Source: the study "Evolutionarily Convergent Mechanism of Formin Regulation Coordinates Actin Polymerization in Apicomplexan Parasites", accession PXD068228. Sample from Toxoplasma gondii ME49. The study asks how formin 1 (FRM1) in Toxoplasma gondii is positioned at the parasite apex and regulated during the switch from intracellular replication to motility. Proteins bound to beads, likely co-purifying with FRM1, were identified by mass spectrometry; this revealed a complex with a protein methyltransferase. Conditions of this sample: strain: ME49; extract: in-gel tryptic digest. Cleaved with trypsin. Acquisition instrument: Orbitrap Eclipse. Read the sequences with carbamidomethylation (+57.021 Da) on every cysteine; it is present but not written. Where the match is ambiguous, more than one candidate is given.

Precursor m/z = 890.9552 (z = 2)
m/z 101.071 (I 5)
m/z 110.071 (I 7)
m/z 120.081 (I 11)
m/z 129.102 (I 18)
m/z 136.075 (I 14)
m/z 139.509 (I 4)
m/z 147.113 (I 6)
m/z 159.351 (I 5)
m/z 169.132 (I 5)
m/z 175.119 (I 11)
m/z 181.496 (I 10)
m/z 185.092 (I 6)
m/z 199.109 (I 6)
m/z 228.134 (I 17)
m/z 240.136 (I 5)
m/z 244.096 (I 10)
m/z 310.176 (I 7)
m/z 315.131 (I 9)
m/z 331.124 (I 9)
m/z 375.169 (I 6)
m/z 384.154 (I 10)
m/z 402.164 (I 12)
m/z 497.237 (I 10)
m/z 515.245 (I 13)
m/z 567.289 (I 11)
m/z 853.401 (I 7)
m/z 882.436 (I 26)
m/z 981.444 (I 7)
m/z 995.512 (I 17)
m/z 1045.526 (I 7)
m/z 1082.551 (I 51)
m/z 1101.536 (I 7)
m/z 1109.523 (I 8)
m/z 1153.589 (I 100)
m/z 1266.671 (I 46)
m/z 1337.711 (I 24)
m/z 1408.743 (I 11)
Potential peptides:
#1 LSGDAAIASLSVEASSFR	99%
Molecular formula: C76H125N21O28; Calculated monoisotopic mass: 1779.9003 Da; Backbone bonds with an ion: 9 of 17; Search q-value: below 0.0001; Protein match: Fms-interacting protein (TGME49_229750, S8GB77); Neutral mass: 1779.896 Da
Fragment assignments:
175.119	y1 +R
567.289	y5
882.436	y8 +SVE
995.512	y9 +L
1082.551	y10 +S
1153.589	y11 +A
1266.671	y12 +I
1337.711	y13 +A
1408.743	y14 +A
515.245	b6
240.136	b3-H2O
497.237	b6-H2O
315.131	internal GDAA
331.124	internal SGDA
120.081	imm. F